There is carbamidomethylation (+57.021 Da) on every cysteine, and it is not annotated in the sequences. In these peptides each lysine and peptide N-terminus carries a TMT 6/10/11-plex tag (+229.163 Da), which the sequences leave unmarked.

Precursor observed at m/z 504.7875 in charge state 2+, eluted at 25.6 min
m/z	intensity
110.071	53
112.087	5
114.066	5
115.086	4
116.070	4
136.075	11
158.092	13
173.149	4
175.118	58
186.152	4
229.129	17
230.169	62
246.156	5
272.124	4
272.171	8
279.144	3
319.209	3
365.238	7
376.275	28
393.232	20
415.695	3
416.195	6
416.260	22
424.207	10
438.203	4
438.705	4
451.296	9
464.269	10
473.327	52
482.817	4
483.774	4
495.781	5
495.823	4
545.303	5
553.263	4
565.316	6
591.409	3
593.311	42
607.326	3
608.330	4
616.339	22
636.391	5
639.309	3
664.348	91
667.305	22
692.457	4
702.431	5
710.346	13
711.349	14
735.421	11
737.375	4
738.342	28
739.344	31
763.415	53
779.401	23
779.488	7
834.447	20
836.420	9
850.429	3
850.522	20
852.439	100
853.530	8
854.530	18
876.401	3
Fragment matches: 175.118: y1 | 246.156: y2 | 416.260: y4 | 545.303: y5 | 616.339: y6 | 393.232: b1 | 464.269: b2 | 593.311: b3 | 664.348: b4 | 763.415: b5 | 834.447: b6 | 158.092: y1-NH3 | 229.129: y2-NH3 | 365.238: a1 | 565.316: a3 | 735.421: a5 | 495.781: precursor-H2O 2+ | 272.124: internal AEA | 112.087: imm R-NH3 | 136.075: imm Y | 230.169: cleaved tag
Match: YAEAVAR (0.99)
Precursor error: +0.2 ppm; Explained intensity: 47%; Bond coverage: 6 of 6; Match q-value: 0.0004; Source protein: Phosphoglycerate kinase (PGK1, A0ABI7VS88); Residues: 324-330; Organism: Felis catus; Order not fixed by the main ion series: none

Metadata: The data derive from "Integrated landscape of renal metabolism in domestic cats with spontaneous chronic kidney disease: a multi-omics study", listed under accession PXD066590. Biological source: Felis catus. Sample conditions: material: kidney cortex. Protein digestion was performed with trypsin. Which instrument? Orbitrap Fusion Lumos.